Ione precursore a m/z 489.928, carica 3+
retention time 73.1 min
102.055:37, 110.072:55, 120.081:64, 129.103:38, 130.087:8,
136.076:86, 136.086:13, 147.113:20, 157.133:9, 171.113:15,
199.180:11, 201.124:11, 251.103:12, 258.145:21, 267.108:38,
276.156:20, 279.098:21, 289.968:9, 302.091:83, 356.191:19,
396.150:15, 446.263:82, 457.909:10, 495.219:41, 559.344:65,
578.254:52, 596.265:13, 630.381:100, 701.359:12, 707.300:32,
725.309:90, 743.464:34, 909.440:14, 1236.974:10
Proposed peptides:
* HEEVTELALGLEK [very high, 99%]
Mods: none
Explained intensity: 68%
Observed mass: 1466.762 Da
Stretches of unproven order: H1-E2, G10-L11
Peak assignments:
- imm E, 102.055
- imm H, 110.072
- y1-H2O, 129.103
- y1-NH3, 130.087
- y1, 147.113
- int LG, 171.113
- int VT, 201.124
- y2-H2O, 258.145
- b2, 267.108
- y2, 276.156
- b3, 396.150
- y4, 446.263
- b4, 495.219
- y5, 559.344
- b5-H2O, 578.254
- b5, 596.265
- y6, 630.381
- b6-H2O, 707.300
- b6, 725.309
- y7, 743.464

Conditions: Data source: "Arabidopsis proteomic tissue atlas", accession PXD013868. Taxon: Arabidopsis thaliana. Recorded for this sample: strain: Columbia-0; genotype: wild type. Digestion: trypsin. These are HCD spectra acquired on Q Exactive HF.